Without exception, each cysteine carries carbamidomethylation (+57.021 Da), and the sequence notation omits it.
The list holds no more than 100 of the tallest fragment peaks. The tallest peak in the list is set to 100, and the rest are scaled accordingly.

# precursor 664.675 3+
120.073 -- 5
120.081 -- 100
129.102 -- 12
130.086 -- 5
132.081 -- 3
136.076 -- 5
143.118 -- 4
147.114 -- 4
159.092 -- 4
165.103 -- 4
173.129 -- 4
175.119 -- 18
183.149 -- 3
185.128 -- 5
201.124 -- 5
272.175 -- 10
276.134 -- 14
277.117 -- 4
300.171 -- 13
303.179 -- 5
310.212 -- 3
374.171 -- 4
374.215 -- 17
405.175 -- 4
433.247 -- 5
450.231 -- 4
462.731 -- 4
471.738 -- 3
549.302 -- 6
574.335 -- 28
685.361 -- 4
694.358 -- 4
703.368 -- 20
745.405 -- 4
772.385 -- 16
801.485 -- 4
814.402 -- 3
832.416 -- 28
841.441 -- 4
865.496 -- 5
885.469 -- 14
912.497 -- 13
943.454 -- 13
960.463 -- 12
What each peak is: 120.081 = imm. F | 173.129 = internal SI-28 | 175.119 = y1 | 183.149 = a2 | 185.128 = internal IA | 201.124 = internal SI | 276.134 = internal FQ | 277.117 = internal EF | 303.179 = y2 | 374.171 = internal PEF | 374.215 = y3 | 405.175 = internal FQE | 471.738 = y8-18^2 | 574.335 = y5 | 685.361 = y6-18 | 703.368 = y6 | 772.385 = b7 | 814.402 = y7-18 | 832.416 = y7 | 885.469 = b8 | 943.454 = y8-17 | 960.463 = y8
Proposed peptide: LPTSPEFLFQEESIAQR (99%)
Modifications: none
Calculated monoisotopic mass: 1991.0000 Da
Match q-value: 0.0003
From protein: Uncharacterized protein (LOC101261307, A0A3Q7FVX5)
Location: 39-55
Order taken from the database: L1-F7, S13-I14

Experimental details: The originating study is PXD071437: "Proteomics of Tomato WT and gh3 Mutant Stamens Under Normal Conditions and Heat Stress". Sample origin: Solanum lycopersicum. Experimental condition: strain: Micro-Tom; material: stamens from 10 mm floral buds. Peptides were produced with trypsin as the protease. MS used: Q Exactive.